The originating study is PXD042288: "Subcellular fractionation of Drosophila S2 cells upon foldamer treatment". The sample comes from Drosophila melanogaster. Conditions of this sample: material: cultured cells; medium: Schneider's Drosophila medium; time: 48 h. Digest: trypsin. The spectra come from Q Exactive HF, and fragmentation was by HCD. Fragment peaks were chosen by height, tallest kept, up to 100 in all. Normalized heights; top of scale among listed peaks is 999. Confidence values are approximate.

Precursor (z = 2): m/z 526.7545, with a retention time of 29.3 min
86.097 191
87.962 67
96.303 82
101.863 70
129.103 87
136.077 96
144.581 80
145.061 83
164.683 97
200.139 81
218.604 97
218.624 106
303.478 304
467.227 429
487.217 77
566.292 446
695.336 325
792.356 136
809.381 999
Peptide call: SGVNEVYER
Chance of being right: 99%
Mods: none
Elemental formula: C44H69N13O17
Mass error: +1.0 ppm
Stretches of unproven order: S1-G2, Y7-R9
Peak identities: 809.381 = y6, 566.292 = y4, 467.227 = y3, 695.336 = y5, 792.356 = y6-NH3, 136.077 = immonium Y, 145.061 = b2, 487.217 = b5